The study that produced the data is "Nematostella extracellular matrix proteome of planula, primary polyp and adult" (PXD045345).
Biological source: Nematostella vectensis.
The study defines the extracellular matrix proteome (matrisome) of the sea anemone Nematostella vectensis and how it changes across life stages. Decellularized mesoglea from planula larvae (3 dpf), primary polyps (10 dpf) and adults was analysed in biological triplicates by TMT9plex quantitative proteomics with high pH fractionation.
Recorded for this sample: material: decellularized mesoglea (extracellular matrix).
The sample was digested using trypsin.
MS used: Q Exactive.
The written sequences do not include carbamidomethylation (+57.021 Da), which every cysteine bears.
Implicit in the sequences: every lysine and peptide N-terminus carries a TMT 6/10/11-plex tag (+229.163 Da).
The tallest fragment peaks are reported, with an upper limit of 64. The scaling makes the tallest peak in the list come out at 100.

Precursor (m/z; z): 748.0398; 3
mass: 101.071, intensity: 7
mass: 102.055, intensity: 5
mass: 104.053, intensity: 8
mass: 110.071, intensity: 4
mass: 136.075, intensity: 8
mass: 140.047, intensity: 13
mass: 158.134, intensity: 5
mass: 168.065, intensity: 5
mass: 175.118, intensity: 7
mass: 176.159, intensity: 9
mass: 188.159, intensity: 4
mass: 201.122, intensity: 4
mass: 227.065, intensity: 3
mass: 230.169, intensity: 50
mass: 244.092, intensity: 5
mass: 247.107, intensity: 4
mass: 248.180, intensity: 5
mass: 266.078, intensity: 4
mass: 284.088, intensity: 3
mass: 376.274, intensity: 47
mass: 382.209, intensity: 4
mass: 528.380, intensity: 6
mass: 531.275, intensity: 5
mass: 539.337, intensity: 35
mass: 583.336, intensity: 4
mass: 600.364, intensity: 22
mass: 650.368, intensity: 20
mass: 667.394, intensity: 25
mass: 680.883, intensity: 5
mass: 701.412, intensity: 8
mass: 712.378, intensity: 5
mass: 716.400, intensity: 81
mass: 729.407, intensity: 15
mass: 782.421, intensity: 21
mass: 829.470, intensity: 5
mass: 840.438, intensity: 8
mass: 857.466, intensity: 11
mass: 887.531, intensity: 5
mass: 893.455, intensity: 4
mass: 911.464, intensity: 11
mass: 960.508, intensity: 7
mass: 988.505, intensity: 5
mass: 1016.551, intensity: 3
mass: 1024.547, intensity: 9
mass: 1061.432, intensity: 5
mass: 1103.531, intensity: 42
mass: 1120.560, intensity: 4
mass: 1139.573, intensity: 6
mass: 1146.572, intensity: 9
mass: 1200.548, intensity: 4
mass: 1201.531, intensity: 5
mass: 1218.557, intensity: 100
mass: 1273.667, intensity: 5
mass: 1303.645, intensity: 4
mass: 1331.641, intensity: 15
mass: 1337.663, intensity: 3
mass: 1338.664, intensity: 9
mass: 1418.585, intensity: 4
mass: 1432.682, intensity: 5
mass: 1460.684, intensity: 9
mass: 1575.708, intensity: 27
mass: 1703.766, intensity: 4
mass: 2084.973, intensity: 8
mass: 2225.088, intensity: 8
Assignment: VRDEQMDDLEDQYK
Reliability: confident
Formula: C89[13C]8H154N22[15N]2O34S; Monoisotopic mass: 2241.0989 Da; Intensity explained: 71%; Backbone bonds with an ion: 11 of 13; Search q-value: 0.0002; Taxon: Nematostella vectensis
Identified fragments: imm(Q) 101.071; imm(E) 102.055; imm(M) 104.053; imm(Y) 136.075; intact tag 230.169; internal DQ 244.092; y(1) 376.274; y(2) 539.337; b(3)-NH3 583.336; b(3) 600.364; y(3)-NH3 650.368; y(3) 667.394; a(4) 701.412; b(4)-NH3 712.378; b(4) 729.407; y(4) 782.421; a(5) 829.470; b(5)-NH3 840.438; b(5) 857.466; y(5)-H2O 893.455; y(5) 911.464; a(6) 960.508; b(6) 988.505; y(6) 1024.547; b(7) 1103.531; y(7) 1139.573; b(8)-H2O 1200.548; b(8)-NH3 1201.531; b(8) 1218.557; a(9) 1303.645; b(9) 1331.641; a(10) 1432.682; b(10) 1460.684; b(11) 1575.708; b(12) 1703.766